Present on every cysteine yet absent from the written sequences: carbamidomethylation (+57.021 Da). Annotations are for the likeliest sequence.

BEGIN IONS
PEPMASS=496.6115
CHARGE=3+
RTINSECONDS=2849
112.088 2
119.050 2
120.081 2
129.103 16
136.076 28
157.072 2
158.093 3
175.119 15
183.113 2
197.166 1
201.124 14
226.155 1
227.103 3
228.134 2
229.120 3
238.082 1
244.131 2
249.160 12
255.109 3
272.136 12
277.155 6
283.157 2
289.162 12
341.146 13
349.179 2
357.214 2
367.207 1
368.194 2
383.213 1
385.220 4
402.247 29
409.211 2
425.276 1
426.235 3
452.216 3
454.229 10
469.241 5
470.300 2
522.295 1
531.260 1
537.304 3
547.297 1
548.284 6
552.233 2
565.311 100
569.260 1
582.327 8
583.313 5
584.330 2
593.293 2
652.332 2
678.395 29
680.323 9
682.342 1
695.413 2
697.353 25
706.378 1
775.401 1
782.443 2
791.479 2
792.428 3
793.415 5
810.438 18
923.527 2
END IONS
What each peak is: 112.088 R-NH3 immonium; 136.076 Y immonium; 158.093 y1-NH3; 175.119 y1; 201.124 a2; 226.155 internal-KP; 227.103 internal-PE; 228.134 internal-NL; 229.120 b2; 249.160 internal-LY-CO; 272.136 y2-NH3; 277.155 internal-LY; 283.157 y4^2; 289.162 y2; 341.146 internal-PEN; 349.179 b6^2; 357.214 b3; 385.220 y3-NH3; 402.247 y3; 454.229 internal-PENL; 469.241 internal-KPEN; 547.297 y4-H2O; 548.284 y4-NH3; 565.311 y4; 583.313 b5; 678.395 y5; 680.323 b6-NH3; 697.353 b6; 782.443 a7; 791.479 y6; 792.428 b7-H2O; 793.415 b7-NH3; 810.438 b7; 923.527 b8
Top candidate: DLKPENLLYLNR (confidence 0.99)
Modified residues: none
Molecular formula: C67H110N18O20
Calculated monoisotopic mass: 1486.8144 Da
Intensity explained: 84%
Bonds covered: 9 of 11
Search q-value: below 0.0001
Protein match: calcium/calmodulin-dependent protein kinase (FUG_LOCUS477335, A0A4E9EI19)
Protein positions: 142-153
Species: Gibberella zeae
Measured neutral mass: 1486.813 Da
Order taken from the database: D1-L2, P4-E5

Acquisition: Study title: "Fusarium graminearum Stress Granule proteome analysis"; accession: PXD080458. The sample under study is from Fusarium graminearum. Sample details: extract: stress granule-enriched fraction. Digestion was done with trypsin. Instrument for these spectra: Q Exactive.